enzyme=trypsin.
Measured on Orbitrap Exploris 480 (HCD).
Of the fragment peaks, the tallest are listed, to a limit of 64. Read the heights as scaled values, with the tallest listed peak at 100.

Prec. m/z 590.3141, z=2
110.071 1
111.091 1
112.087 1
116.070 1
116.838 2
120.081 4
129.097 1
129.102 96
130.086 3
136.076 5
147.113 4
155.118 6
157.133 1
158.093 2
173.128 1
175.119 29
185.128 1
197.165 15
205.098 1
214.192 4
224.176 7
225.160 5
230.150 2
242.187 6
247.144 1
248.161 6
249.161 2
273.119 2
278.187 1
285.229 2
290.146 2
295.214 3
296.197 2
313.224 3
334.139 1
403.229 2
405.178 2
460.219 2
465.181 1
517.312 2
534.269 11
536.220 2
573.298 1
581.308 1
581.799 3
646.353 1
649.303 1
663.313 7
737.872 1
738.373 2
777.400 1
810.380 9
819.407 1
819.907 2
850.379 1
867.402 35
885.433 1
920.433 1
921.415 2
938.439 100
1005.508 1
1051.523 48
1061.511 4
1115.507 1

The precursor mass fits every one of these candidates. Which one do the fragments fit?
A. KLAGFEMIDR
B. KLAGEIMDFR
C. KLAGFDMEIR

Candidate A, KLAGFEMIDR.

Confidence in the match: secure
Annotation: imm(R-NH3) (112.087) | imm(F) (120.081) | int LA-CO (157.133) | y1-NH3 (158.093) | y1 (175.119) | int LA (185.128) | int GF (205.098) | a2 (214.192) | b2-H2O (224.176) | b2-NH3 (225.160) | b2 (242.187) | y2-NH3 (273.119) | a3 (285.229) | y2 (290.146) | b3-H2O (295.214) | b3-NH3 (296.197) | b3 (313.224) | int GFE (334.139) | y3 (403.229) | int AGFE (405.178) | int GFEM (465.181) | b5 (517.312) | y4 (534.269) | precursor-H2O 2+ (581.308) | precursor-NH3 2+ (581.799) | b6 (646.353) | y5 (663.313) | b7 (777.400) | y6 (810.380) | y7-NH3 (850.379) | y7 (867.402) | y8-H2O (920.433) | y8-NH3 (921.415) | y8 (938.439) | b9 (1005.508) | y9 (1051.523)